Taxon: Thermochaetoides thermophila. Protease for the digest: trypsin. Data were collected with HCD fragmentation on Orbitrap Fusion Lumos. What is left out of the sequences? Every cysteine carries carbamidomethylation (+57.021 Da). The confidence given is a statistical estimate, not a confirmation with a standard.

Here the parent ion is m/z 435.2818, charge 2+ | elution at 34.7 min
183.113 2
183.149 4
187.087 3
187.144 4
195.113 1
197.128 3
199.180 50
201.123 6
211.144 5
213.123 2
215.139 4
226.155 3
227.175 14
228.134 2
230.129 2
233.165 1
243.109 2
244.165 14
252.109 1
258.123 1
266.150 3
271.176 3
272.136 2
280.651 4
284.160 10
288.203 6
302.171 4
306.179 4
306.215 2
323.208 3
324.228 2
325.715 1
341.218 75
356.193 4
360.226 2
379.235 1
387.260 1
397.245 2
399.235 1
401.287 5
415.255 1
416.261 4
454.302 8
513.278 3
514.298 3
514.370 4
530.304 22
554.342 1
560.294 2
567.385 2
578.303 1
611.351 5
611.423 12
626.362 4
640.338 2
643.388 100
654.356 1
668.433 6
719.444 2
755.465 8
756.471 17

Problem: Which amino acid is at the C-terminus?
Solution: Arginine (R).

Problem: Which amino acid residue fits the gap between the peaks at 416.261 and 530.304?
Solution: Taking the difference yields 114.043, in agreement with asparagine (N), residue mass 114.043.

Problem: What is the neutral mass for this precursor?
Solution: It is 868.549 Da, since (m/z − 1.00728) × 2 gives that value.

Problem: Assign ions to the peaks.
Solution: {"288.203": "y2 +IR", "416.261": "y3 +Q", "530.304": "y4 +N", "643.388": "y5 +L", "756.471": "y6 +I", "227.175": "b2 +LI", "454.302": "b4 +LN", "271.176": "y2-NH3", "399.235": "y3-NH3", "513.278": "y4-NH3", "626.362": "y5-NH3", "199.180": "a2", "228.134": "internal LN", "243.109": "internal NQ", "341.218": "internal ILN", "356.193": "internal LNQ"}

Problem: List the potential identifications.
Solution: LILNQIR, almost certain
Probable second peptide in the scan: KHNPTIPILLR, charge 3, m/z 434.61; its peaks: y3 401.287, y4 514.370, b5 578.303, y5 611.423